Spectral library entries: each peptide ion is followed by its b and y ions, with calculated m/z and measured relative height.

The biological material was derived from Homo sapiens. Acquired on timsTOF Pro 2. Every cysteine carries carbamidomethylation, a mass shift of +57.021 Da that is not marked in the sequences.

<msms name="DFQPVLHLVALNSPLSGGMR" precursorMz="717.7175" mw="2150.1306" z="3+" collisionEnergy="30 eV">
<productMz>263.103 359.189 363.181 391.161 402.705 420.202 459.727 475.758 507.234 525.293 560.811 620.318 674.375 700.366 717.371 717.891 726.393 766.417 782.935 804.403 880.996 918.446 945.025 950.509 1031.530 1049.578 1102.567 1120.615</productMz>
<rel_int>69 60 56 22 74 65 49 53 49 53 70 51 75 25 44 53 20 42 19 52 61 77 100 9 40 64 19 61</rel_int>
<annotation>"b2" "y7++" "y3" "b3" "y8++" "y4" "y9++" "b8++" "y5" "b9++" "b10++" "y6" "b12++" "b6" "y7" "b13++" "y14++" "b14++" "y15++" "y8" "y17++" "y9" "y18++" "b8" "y10" "b9" "y11" "b10"</annotation>
</msms>

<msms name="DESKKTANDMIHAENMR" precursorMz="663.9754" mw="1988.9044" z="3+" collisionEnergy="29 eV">
<productMz>379.174 420.202 460.204 501.236 549.245 588.299 617.293 620.282 685.822 701.814 721.341 757.341 765.861 870.425 874.427 1001.466 1233.578</productMz>
<rel_int>32 10 10 20 26 23 41 26 100 30 33 22 23 17 20 19 13</rel_int>
<annotation>"y6++" "y3" "b4" "y8++" "y4" "b5" "b11++" "y5" "b12++" "y12++" "b13++" "y6" "y13++" "y7" "b8" "y8" "b11"</annotation>
</msms>

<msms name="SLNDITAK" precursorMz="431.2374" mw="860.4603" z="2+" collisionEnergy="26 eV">
<productMz>201.123 218.150 315.166 319.198 430.193 432.282 543.277 547.309 644.325 661.352 715.362 774.436</productMz>
<rel_int>2 3 3 11 2 10 2 14 11 100 2 5</rel_int>
<annotation>"b2" "y2" "b3" "y3" "b4" "y4" "b5" "y5" "b6" "y6" "b7" "y7"</annotation>
</msms>

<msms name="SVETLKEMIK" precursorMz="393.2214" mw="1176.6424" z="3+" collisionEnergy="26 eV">
<productMz>391.237 394.213 431.757 496.278 520.280 530.282 545.812 648.375 761.459 787.420 862.507 991.549</productMz>
<rel_int>27 34 63 100 62 74 43 87 97 49 92 26</rel_int>
<annotation>"y3" "b7++" "y7++" "y8++" "y4" "b5" "y9++" "y5" "y6" "b7" "y7" "y8"</annotation>
</msms>

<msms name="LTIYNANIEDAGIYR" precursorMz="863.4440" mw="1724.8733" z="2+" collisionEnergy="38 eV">
<productMz>215.139 328.223 338.182 451.266 491.286 508.288 579.325 605.329 676.366 694.352 790.409 823.394 903.493 936.479 1032.536 1050.521 1121.559 1147.563 1218.600 1235.601 1398.665 1511.749</productMz>
<rel_int>35 46 72 29 42 30 38 39 31 69 35 58 49 56 16 100 37 14 52 25 40 6</rel_int>
<annotation>"b2" "b3" "y2" "y3" "b4" "y4" "y5" "b5" "b6" "y6" "b7" "y7" "b8" "y8" "b9" "y9" "y10" "b10" "b11" "y11" "y12" "y13"</annotation>
</msms>

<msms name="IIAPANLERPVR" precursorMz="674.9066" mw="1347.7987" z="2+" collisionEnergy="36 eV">
<productMz>298.213 527.341 580.345 978.573 1051.601 1122.638</productMz>
<rel_int>68 86 100 40 51 49</rel_int>
<annotation>"b3" "y4" "b6" "b9" "y9" "y10"</annotation>
</msms>

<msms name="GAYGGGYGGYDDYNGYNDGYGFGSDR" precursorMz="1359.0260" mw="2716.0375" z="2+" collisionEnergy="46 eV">
<productMz>581.268 626.257 638.289 858.374 1307.529</productMz>
<rel_int>30 100 28 99 61</rel_int>
<annotation>"y5" "b7" "y6" "y8" "y12"</annotation>
</msms>

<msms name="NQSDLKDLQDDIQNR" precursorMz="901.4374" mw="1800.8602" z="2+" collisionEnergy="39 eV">
<productMz>530.305 558.252 645.331 686.347 888.417 1001.501 1116.528 1157.543 1244.623 1272.570</productMz>
<rel_int>72 67 43 66 100 13 72 26 41 11</rel_int>
<annotation>"y4" "b5" "y5" "b6" "y7" "y8" "y9" "b10" "y10" "b11"</annotation>
</msms>

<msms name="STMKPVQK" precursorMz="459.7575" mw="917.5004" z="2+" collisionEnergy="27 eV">
<productMz>275.171 320.127 374.240 448.222 471.293 545.275 599.388 644.344 730.428 772.402 831.476</productMz>
<rel_int>29 28 32 30 100 22 65 41 81 47 31</rel_int>
<annotation>"y2" "b3" "y3" "b4" "y4" "b5" "y5" "b6" "y6" "b7" "y7"</annotation>
</msms>

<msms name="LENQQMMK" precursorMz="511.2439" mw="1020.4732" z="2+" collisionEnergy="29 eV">
<productMz>243.134 278.153 357.177 409.194 537.252 613.294 665.311 744.334 779.354 875.375 908.396</productMz>
<rel_int>40 36 51 55 60 30 22 22 96 37 100</rel_int>
<annotation>"b2" "y2" "b3" "y3" "y4" "b5" "y5" "b6" "y6" "b7" "y7"</annotation>
</msms>

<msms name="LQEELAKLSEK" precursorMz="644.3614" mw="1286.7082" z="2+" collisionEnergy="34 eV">
<productMz>242.150 276.155 363.187 371.193 476.271 812.451 917.530 925.535 1012.567 1046.573 1141.610 1174.631</productMz>
<rel_int>57 27 19 86 41 18 100 47 38 79 72 21</rel_int>
<annotation>"b2" "y2" "y3" "b3" "y4" "b7" "y8" "b8" "b9" "y9" "b10" "y10"</annotation>
</msms>

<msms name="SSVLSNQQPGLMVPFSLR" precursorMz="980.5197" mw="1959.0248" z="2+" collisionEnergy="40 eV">
<productMz>375.235 387.224 474.256 588.299 619.356 716.357 718.425 844.416 849.465 941.469 1019.571 1111.574 1116.623 1242.615 1244.682 1341.683 1372.741 1486.783</productMz>
<rel_int>32 22 40 29 100 78 38 49 59 44 17 19 64 6 27 55 29 23</rel_int>
<annotation>"y3" "b4" "b5" "b6" "y5" "b7" "y6" "b8" "y7" "b9" "y9" "b11" "y10" "b12" "y11" "b13" "y12" "y13"</annotation>
</msms>